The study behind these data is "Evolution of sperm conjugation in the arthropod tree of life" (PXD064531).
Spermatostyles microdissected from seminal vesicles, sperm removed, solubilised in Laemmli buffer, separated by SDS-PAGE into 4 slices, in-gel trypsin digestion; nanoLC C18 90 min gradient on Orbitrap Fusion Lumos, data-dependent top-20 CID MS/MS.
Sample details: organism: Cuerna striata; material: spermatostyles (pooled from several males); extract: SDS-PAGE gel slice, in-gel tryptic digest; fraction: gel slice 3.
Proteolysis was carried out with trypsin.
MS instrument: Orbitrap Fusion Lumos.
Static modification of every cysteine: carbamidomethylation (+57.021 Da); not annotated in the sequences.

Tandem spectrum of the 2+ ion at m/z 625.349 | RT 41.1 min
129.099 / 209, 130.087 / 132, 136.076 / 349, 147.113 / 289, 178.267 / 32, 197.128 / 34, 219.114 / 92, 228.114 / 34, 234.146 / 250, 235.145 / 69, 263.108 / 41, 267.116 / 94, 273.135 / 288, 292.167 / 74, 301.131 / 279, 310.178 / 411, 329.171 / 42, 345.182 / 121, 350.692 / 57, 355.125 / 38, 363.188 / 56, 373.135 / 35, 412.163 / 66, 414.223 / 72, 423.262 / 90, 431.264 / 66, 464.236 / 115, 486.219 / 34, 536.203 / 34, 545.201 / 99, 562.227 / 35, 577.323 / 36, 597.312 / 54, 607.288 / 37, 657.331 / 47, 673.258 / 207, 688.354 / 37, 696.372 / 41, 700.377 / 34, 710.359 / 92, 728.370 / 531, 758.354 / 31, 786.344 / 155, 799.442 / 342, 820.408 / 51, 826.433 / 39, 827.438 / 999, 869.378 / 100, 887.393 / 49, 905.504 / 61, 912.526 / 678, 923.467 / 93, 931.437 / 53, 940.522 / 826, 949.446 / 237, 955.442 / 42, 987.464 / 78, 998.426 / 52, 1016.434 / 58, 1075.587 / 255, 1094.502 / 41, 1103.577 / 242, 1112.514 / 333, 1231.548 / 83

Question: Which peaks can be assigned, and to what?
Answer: y1-NH3 = 130.087, imm Y = 136.076, y1 = 147.113, y2-H2O = 292.167, y2 = 310.178, b6 2+ = 329.171, b3 = 345.182, b8 2+ = 414.223, y3 = 423.262, b6 = 657.331, a7 = 700.377, b7-H2O = 710.359, b7 = 728.370, a8 = 799.442, b8 = 827.438, y8 = 905.504, a9 = 912.526, b9 = 940.522, a10 = 1075.587, b10 = 1103.577

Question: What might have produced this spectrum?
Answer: TSRPNTAVIYK
Estimated confidence: 0.99
Further peaks fit a co-eluting peptide: HYEDQLTESK/2 at m/z 625.29, with y2 = 234.146, b2 = 301.131, y3 = 363.188, y4 = 464.236, b4 = 545.201, y5 = 577.323, b5 = 673.258, b6 = 786.344, y7 = 820.408, b7 = 887.393, y8 = 949.446, b8 = 1016.434, y9 = 1112.514